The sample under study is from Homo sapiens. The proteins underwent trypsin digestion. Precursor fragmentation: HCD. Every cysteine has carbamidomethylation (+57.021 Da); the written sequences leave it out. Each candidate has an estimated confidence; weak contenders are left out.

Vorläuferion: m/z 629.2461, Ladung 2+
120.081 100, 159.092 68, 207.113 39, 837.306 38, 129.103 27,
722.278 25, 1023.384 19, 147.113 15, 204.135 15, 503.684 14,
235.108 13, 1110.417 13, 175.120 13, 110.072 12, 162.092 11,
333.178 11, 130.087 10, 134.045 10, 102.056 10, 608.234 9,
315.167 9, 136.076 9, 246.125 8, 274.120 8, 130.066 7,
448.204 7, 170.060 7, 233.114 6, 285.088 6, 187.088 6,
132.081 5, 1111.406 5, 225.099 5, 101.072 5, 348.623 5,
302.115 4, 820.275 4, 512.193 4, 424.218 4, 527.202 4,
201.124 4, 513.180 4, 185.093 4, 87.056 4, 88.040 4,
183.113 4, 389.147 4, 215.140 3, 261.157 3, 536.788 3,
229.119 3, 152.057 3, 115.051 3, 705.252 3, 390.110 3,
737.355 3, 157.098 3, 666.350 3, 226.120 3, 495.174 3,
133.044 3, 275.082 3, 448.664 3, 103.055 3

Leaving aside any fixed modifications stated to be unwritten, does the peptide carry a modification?
Modifications to report: none.

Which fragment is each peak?
87.056 immonium N, 88.040 immonium D, 102.056 immonium E, 120.081 immonium F, 129.103 y1-H2O, 130.087 y1-NH3, 133.044 immonium C(cam), 147.113 y1, 159.092 immonium W, 204.135 y2, 207.113 a2, 235.108 b2, 246.125 int(SW-CO), 274.120 int(SW), 275.082 int(NC), 302.115 int(WD), 315.167 y3-H2O, 333.178 y3, 389.147 int(SWD), 390.110 int(DNC), 448.204 y4, 503.684 y8-NH3^2, 512.193 y8^2, 608.234 y5, 705.252 y6-NH3, 722.278 y6, 820.275 y7-NH3, 837.306 y7, 1023.384 y8, 1110.417 y9

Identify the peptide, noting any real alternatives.
FSWDNCDEGK 99%

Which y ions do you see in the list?
y1, y2, y3, y4, y5, y6, y7, y8 and y9.